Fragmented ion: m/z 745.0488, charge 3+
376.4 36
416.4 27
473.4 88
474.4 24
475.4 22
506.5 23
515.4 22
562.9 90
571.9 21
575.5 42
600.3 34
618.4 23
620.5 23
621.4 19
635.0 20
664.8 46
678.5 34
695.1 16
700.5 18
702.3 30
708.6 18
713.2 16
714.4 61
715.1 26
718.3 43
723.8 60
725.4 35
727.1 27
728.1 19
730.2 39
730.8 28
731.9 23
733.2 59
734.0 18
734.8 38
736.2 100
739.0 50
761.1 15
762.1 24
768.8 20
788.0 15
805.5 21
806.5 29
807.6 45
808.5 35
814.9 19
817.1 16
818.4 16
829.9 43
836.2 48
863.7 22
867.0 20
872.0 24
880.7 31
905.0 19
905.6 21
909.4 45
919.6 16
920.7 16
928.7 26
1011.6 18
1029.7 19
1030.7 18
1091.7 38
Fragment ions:
- 416.4: y3+
- 562.9: b9-H2O++
- 571.9: b9++
- 600.3: b10++
- 664.8: b11++
- 678.5: y5+
- 702.3: b5+
- 714.4: b12++
- 718.3: y12++
- 806.5: y6+
- 836.2: b14++
- 905.6: y7+
- 909.4: b15++
- 928.7: b7+
- 1011.6: b8-H2O+
- 1029.7: b8+
- 1091.7: y9+
Top candidate: (tmt)-LNMGGPETLGEVQDFLQR (near certain)
Modifications: a TMT 6/10/11-plex tag on the N-terminus | Elemental formula: C94[13C]4H158N25[15N]O31S | Theoretical neutral mass: 2232.1412 Da | Share of listed intensity explained: 32% | Species: Mus musculus | Observed mass: 2232.125 Da | Order not fixed by the main ion series: L1-G5, L16-R18

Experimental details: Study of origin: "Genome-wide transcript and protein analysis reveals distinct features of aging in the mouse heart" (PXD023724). Sample from Mus musculus. Whole hearts lysed in SDS buffer, reduced/alkylated, methanol/chloroform precipitated, Lys-C/trypsin digested, TMT 10-plex labelled, basic reversed-phase fractionated into 24 fractions, LC-MS/MS on Orbitrap Fusion. Sample conditions: strain: Diversity Outbred; material: heart; mixed in run: 10 mice of ages 6, 12 and 18 months, both sexes. Digestion protease: trypsin. For these measurements the instrument was Orbitrap Fusion and fragmentation was done by CID. Fragment masses are of low resolution, good to about 0.5 m/z.